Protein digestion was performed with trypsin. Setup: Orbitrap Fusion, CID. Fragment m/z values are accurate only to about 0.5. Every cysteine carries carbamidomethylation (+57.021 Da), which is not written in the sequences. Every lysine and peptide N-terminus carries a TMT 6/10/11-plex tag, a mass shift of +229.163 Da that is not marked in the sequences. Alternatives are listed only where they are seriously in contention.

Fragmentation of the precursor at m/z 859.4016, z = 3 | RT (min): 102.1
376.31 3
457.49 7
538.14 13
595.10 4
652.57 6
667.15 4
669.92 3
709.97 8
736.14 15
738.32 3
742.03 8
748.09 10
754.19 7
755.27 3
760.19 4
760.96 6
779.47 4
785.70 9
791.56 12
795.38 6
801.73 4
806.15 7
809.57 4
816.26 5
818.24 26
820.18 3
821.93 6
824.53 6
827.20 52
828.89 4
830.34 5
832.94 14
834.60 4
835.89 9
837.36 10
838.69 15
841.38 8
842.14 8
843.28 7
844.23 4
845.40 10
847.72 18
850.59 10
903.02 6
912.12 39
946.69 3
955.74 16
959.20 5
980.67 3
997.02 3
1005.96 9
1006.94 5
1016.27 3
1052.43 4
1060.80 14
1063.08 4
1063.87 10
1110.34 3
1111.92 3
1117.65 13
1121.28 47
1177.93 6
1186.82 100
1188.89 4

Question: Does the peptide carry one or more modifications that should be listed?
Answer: No, none to report.

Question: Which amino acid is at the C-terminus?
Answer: Tryptophan, symbol W.

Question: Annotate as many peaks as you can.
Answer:
* 667.15 = y5
* 754.19 = y6
* 1060.80 = y16++
* 1117.65 = y17++
* 457.49 = b2
* 538.14 = b5++
* 1188.89 = b6
* 818.24 = b10++
* 912.12 = b12++
* 955.74 = b13++
* 1005.96 = b14++
* 1063.87 = b15++
* 1121.28 = b16++
* 1186.82 = b17++
* 736.14 = y6-H2O
* 837.36 = y7-H2O
* 755.27 = y6 13C

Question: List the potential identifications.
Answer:
  LNPYKNDDTDSTSTDDMW (0.99)